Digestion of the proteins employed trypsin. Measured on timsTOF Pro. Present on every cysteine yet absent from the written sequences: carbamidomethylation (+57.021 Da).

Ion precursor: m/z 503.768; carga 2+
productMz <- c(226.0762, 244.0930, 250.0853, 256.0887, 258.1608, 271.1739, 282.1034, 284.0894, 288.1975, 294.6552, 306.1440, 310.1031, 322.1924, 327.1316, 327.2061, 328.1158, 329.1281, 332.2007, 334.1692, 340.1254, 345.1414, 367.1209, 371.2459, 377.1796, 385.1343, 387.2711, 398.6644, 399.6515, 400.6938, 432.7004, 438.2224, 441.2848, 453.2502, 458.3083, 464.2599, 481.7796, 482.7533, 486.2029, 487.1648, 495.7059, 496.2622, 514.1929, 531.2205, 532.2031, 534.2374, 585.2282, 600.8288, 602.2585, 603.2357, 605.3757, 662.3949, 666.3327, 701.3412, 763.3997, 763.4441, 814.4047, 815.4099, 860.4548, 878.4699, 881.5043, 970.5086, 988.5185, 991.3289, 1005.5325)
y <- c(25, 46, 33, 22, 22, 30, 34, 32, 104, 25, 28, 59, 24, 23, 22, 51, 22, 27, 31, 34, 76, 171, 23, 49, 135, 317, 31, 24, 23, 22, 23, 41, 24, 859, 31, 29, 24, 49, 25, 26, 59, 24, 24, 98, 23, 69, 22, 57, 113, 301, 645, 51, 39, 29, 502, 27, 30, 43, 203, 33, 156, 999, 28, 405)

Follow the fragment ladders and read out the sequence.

In neutral form, the 2+ precursor at m/z 503.768 has a mass of 1005.521 Da.

y series, read from the C-terminus, starting from water plus a proton (19.018):
y? 387.2711: +368.2533 = a gap (residues unknown)
y? 458.3083: +71.0372 = A
y? 605.3757: +147.0674 = F
y? 662.3949: +57.0192 = G
y? 763.4441: +101.0492 = T
y? 878.4699: +115.0258 = D
The whole peptide (MH+) lies 128.06 above the last y ion, matching Q

b fragments, read from the N-terminus, starting with one proton (1.007):
b2 244.0930: +243.0857 = tentatively D + Q, or E + N, or G + W, order unknown
b3 345.1414: +101.0484 = T

Sequence with mass gaps: QDTGFA{368.2533}.

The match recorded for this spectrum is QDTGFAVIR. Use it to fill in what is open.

- VIR: calculated 368.254, observed 368.2533
Peptide mass: 1005.524 Da (calculated).

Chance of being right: 99%
Fragment assignments: b2 244.09, y2-17 271.17, int. TGF 306.14, b3-18 327.13, b3-17 328.12, b3 345.14, int. TGFA 377.18, b4-17 385.13, y3 387.27, y4-17 441.28, y4 458.31, b5-18 531.22, b5-17 532.20, b6-18 602.26, b6-17 603.24, y5 605.38, y6 662.39, y7 763.44, b8-18 814.40, y8-18 860.45, y8 878.47